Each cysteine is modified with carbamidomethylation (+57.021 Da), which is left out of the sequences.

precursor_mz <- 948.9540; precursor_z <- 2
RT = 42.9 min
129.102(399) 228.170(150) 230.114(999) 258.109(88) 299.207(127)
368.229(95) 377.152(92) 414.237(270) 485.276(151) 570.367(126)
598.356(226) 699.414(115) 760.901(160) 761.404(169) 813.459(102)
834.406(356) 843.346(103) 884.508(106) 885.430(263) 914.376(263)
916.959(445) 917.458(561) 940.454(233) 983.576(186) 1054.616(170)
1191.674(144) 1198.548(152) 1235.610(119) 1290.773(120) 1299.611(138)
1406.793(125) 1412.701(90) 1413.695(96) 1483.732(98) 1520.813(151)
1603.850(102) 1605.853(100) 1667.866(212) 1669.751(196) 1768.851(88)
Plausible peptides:
1. KVADALTNAVAHVDDM[Oxidation]PN: highly likely, 90%
Molecular formula: C79H129N23O29S; Explained intensity: 62%; Cleavages seen: 14 of 17; Source protein: Hemoglobin subunit alpha (HBA1, P69905); Residues: 62-79; Organism: Homo sapiens; Order not fixed by the main ion series: V13-D15, P17-N18
Ion assignments: 228.170 b2 | 230.114 y2 | 258.109 internal-ADA | 299.207 b3 | 377.152 y3 | 414.237 b4 | 485.276 b5 | 570.367 a6 | 598.356 b6 | 699.414 b7 | 760.901 b15++ | 761.404 b15++ isotope | 813.459 b8 | 834.406 b16++ | 843.346 y7 | 884.508 b9 | 914.376 y8 | 940.454 p-NH3++ | 983.576 b10 | 1054.616 b11 | 1191.674 b12 | 1198.548 y11 | 1520.813 b15 | 1669.751 y16 | 1768.851 y17

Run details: Sample from Homo sapiens. These are HCD spectra.